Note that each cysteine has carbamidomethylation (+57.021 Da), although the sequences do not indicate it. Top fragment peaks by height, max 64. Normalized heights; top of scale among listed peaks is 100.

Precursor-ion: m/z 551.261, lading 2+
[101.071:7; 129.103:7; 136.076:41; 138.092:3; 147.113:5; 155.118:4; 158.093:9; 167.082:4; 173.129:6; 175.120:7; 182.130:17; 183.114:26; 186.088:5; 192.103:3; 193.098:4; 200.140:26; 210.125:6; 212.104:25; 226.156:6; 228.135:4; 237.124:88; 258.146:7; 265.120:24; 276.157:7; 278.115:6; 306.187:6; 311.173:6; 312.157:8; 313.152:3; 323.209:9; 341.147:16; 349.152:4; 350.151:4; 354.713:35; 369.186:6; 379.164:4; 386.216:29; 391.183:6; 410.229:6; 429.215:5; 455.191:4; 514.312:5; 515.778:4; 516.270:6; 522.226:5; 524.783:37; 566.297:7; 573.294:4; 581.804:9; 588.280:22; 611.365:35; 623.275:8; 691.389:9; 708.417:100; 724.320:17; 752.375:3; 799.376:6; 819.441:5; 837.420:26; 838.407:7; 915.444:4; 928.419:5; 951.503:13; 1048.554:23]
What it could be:
1) TYLTTMDEK 99%
Mods: none
Molecular formula: C47H76N10O18S
Share of listed intensity explained: 25%
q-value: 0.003
From protein: Apolipoprotein C-II (APOC2, A0A6J2F1S5)
Precursor neutral mass: 1100.507 Da
Order not fixed by the main ion series: T1-Y2
Peak labels: {"147.113": "y(1)", "276.157": "y(2)", "391.183": "y(3)", "522.226": "y(4)", "623.275": "y(5)", "724.320": "y(6)", "265.120": "b(2)", "129.103": "y(1)-H2O", "258.146": "y(2)-H2O", "237.124": "a(2)", "136.076": "immonium Y"}

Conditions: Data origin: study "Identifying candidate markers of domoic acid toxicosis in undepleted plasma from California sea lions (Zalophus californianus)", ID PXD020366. Organism(s): Zalophus californianus. Recorded for this sample: material: plasma, undepleted. Enzyme used for proteolysis: trypsin. Recorded on Orbitrap Fusion Lumos.